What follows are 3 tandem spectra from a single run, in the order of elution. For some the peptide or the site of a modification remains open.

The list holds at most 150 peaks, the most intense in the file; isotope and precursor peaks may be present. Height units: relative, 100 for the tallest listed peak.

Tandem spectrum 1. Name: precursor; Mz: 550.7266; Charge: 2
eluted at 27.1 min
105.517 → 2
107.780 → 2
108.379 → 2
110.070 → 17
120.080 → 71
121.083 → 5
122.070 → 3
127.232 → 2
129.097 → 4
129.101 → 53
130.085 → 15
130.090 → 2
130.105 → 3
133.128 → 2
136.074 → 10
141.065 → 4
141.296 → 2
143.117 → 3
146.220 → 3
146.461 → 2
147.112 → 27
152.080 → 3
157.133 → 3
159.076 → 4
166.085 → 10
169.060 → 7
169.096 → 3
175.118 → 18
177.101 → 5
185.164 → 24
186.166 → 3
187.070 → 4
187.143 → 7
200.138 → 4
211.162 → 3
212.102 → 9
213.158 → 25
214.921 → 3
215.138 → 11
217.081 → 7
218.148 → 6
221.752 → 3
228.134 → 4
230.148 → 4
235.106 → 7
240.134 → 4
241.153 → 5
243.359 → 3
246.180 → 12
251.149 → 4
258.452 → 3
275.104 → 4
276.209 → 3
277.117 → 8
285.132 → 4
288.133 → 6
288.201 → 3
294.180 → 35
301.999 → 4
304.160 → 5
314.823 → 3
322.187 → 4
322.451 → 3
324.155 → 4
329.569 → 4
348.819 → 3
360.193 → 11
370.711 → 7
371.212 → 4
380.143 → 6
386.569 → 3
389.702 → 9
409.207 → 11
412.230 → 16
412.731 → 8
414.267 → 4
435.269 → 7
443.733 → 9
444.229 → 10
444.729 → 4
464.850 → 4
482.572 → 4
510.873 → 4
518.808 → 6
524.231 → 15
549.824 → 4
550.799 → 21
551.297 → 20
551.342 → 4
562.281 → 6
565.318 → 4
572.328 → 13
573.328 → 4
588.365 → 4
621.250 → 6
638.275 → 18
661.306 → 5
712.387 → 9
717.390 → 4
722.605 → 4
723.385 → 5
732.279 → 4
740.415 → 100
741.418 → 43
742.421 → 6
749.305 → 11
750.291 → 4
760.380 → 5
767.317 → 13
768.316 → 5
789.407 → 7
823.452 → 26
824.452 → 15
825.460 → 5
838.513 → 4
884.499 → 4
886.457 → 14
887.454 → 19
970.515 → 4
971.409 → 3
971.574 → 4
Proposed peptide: EGFENN(deam)DFK
Confidence: 98%
Alternative assignments: none found
Identified fragments:
120.080 → immonium F
121.083 → immonium F iso1
129.101 → y1-18
130.085 → y1-17
130.105 → y1-18 iso1
147.112 → y1
159.076 → a2
169.060 → b2-18
187.070 → b2
294.180 → y2
409.207 → y3
524.231 → y4
621.250 → y5-17
638.275 → y5
749.305 → y6-18
750.291 → y6-17
767.317 → y6
768.316 → y6 iso1
971.409 → y8

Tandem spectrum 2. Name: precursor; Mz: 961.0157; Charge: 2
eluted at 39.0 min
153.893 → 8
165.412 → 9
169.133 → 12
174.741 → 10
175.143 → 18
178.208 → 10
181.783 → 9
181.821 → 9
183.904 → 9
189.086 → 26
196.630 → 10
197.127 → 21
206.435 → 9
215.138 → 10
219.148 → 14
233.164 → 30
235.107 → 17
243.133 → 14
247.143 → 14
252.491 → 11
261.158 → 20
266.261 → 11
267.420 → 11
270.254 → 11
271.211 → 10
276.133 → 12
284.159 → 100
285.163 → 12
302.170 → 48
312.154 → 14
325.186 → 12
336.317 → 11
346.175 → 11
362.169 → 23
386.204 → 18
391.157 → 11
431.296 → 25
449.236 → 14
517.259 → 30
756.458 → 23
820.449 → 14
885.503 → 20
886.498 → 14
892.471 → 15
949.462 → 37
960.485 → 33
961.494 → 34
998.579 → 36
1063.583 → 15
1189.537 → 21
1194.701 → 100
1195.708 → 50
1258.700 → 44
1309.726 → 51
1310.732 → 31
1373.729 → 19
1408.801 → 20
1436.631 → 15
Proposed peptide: TSIFVDPVLEM(ox)IEGAKK(me2)
Confidence: 25%
Alternative assignments: TSIFVDPVLEM(ox)IEGAK(me2)K, probability 15%; something unlisted, probability 60%
Identified fragments, taking the likeliest candidate:
175.143 → y1
189.086 → b2
284.159 → b3-18
285.163 → b3-18 iso1
302.170 → b3
312.154 → int. VDP
362.169 → int. FVD
386.204 → int. EGAK
431.296 → y4
449.236 → b4
756.458 → y7-64
820.449 → y7
885.503 → y8-64
998.579 → y9-64
1194.701 → y11-64
1195.708 → y11-64 iso1
1258.700 → y11
1309.726 → y12-64
1310.732 → y12-64 iso1
1373.729 → y12
1408.801 → y13-64

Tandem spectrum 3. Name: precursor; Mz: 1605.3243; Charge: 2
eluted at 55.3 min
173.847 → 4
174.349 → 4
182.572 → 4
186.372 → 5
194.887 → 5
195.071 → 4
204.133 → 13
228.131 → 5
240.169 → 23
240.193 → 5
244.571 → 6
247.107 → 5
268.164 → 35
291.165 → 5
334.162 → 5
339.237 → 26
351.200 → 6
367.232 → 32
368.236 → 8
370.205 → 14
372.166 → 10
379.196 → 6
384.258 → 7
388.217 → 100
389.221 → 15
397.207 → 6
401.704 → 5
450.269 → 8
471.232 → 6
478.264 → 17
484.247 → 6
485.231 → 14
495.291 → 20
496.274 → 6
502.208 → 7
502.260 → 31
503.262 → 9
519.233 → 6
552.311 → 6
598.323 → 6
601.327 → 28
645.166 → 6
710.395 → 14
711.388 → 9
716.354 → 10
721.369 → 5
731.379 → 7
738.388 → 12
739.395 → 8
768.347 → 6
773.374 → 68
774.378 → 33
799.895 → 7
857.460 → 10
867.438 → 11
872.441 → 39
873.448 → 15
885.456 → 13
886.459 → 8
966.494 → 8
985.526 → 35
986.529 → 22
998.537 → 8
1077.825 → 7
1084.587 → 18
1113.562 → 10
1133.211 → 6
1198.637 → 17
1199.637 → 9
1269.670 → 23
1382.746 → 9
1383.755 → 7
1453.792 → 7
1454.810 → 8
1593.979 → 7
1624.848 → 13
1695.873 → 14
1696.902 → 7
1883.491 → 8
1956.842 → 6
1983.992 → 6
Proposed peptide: EVPGIVQGWFLGTEAGNALANVLVGDVNPSGK at M+1
Confidence: 99%
Alternative assignments: none found
Identified fragments:
204.133 → y2
228.131 → int. VQ
268.164 → int. PGI
291.165 → y3
367.232 → int. VPGI
368.236 → int. VPGI iso1
370.205 → y4-18
372.166 → int. QGW
388.217 → y4
389.221 → y4 iso1
471.232 → int. VQGW
478.264 → b5-18
484.247 → y5-18
485.231 → y5-17
495.291 → int. PGIVQ
496.274 → b5
502.260 → y5
503.262 → y5 iso1
519.233 → int. QGWF
552.311 → int. PGIVQG
601.327 → y6
716.354 → y7
773.374 → y8
774.378 → y8 iso1
872.441 → y9
873.448 → y9 iso1
966.494 → b9
985.526 → y10
986.529 → y10 iso1
1084.587 → y11
1113.562 → b10
1198.637 → y12
1199.637 → y12 iso1
1269.670 → y13
1382.746 → y14
1383.755 → y14 iso1
1453.792 → y15
1624.848 → y17

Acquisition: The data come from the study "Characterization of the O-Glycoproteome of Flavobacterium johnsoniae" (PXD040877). The sample was obtained from Flavobacterium johnsoniae UW101. Experimental condition: strain: UW101; material: soluble fraction; extract: SDS-PAGE gel bands, trypsin digest. Digestion was done with trypsin. Analysis was carried out on Orbitrap Fusion Lumos.